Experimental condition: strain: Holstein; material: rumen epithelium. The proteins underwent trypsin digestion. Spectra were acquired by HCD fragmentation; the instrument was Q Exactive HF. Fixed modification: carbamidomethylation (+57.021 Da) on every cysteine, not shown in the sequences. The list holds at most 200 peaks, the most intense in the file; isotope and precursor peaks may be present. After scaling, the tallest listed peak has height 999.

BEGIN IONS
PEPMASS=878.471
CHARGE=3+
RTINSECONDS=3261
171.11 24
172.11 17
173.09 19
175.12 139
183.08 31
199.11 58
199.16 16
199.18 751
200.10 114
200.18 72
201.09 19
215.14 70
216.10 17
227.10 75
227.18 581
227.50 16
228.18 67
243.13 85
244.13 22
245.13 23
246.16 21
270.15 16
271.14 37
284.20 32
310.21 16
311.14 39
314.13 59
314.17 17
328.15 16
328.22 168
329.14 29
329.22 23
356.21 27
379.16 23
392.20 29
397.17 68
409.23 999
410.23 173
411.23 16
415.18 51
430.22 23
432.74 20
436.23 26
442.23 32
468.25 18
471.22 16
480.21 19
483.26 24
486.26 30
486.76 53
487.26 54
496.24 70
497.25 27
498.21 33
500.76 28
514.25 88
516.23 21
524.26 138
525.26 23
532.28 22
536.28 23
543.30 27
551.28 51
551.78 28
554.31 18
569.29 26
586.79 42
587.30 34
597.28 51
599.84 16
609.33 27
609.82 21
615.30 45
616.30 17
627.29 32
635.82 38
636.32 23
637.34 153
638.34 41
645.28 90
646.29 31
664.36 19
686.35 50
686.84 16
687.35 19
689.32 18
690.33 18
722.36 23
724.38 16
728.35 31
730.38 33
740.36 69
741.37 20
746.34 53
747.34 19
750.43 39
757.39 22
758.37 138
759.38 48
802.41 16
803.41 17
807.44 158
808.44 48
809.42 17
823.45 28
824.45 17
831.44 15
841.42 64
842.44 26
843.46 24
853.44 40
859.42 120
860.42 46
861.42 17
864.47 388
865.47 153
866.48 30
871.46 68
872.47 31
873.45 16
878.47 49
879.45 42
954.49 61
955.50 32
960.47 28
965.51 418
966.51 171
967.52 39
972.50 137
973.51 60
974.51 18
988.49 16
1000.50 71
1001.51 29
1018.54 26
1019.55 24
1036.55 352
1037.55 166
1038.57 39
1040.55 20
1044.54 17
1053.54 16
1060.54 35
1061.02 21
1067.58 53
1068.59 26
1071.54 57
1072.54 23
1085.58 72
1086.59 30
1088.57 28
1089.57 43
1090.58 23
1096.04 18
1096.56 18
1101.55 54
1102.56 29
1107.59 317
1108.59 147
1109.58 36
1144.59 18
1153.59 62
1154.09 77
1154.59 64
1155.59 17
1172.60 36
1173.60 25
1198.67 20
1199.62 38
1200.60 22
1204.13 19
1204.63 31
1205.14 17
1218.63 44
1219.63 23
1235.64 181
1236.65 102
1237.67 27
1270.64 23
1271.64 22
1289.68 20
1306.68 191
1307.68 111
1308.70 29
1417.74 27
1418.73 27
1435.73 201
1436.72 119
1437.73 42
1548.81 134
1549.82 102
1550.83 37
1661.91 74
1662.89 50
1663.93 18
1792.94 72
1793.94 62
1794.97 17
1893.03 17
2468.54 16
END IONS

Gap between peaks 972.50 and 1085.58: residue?
For a gap of 113.08, the match is leucine or isoleucine (L/I), with residue mass 113.08.

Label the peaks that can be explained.
175.12 y(1); 409.23 y(3); 524.26 y(4); 637.34 y(5); 750.43 y(6); 807.44 y(7); 864.47 y(8); 432.74 y(8)²⁺; 965.51 y(9); 483.26 y(9)²⁺; 1036.55 y(10); 1107.59 y(11); 1235.64 y(12); 1306.68 y(13); 1435.73 y(14); 1548.81 y(15); 1661.91 y(16); 831.44 y(16)²⁺; 1792.94 y(17); 1040.55 y(20)²⁺; 1153.59 y(22)²⁺; 227.18 b(2); 328.22 b(3); 972.50 b(9); 1085.58 b(10); 1198.67 b(11); 392.20 y(3)-NH3; 1018.54 y(10)-H2O; 1218.63 y(12)-NH3; 609.33 y(12)-H2O²⁺; 609.82 y(12)-NH3²⁺; 1096.56 y(21)-NH3²⁺; 1144.59 y(22)-H2O²⁺; 310.21 b(3)-H2O; 724.38 b(7)-H2O; 823.45 b(8)-H2O; 954.49 b(9)-H2O; 1067.58 b(10)-H2O; 199.18 a(2); 878.47 prec³⁺; 171.11 int(GI); 172.11 int(AQ-CO); 173.09 int(AT); 183.08 int(EA-H2O); 199.11 int(TP); 200.10 int(AQ); 201.09 int(EA); 215.14 int(IT); 227.10 int(PE); 243.13 int(LE); 271.14 int(AQA); 284.20 int(GII); 314.13 int(PES); 314.17 int(LEA); 328.15 int(TPE); 329.14 int(EAQ); 356.21 int(LLE); 415.18 int(TPES); 442.23 int(LEAQ); 487.26 int(MLLE); 514.25 int(PESTV); 200.18 a(2) M+1; 228.18 b(2) M+1; 329.22 b(3) M+1; 410.23 y(3) M+1; 411.23 y(3) M+2; 525.26 y(4) M+1; 638.34 y(5) M+1; 808.44 y(7) M+1; 824.45 b(8)-H2O M+1; 865.47 y(8) M+1; 866.48 y(8) M+2; 955.50 b(9)-H2O M+1; 966.51 y(9) M+1; 967.52 y(9) M+2; 973.51 b(9) M+1; 974.51 b(9) M+2; 1019.55 y(10)-H2O M+1; 1037.55 y(10) M+1; 1068.59 b(10)-H2O M+1; 1086.59 b(10) M+1; 1108.59 y(11) M+1; 1109.58 y(11) M+2; 1154.09 y(22)²⁺ M+1; 1154.59 y(22)²⁺ M+2; 1219.63 y(12)-NH3 M+1; 1236.65 y(12) M+1; 1307.68 y(13) M+1; 1436.72 y(14) M+1; 1437.73 y(14) M+2; 1549.82 y(15) M+1; 1550.83 y(15) M+2; 1793.94 y(17) M+1

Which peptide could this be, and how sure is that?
{"LITPESTVMLLEAQAATGGIIDPHR": 0.99}